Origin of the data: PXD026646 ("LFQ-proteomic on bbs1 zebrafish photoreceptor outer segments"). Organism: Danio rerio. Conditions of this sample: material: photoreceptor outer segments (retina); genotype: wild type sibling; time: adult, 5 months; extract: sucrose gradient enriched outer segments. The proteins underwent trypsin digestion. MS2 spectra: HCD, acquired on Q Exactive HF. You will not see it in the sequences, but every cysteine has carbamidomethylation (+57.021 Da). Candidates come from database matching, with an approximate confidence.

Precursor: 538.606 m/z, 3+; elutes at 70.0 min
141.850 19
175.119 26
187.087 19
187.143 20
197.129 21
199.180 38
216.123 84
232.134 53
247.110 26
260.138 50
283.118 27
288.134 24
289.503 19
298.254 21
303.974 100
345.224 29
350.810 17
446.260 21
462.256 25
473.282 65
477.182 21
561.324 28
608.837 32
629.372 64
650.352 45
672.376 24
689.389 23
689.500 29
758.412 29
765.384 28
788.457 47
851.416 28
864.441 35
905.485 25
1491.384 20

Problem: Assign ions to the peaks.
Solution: 175.119 = y1, 345.224 = y3, 473.282 = y4, 629.372 = y6, 758.412 = y7, 905.485 = y8, 247.110 = b2, 477.182 = b4-H2O

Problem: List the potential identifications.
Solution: M(ox)VM(ox)TLTFEGVQAVR
Posterior probability: 0.99
Other candidates: nothing close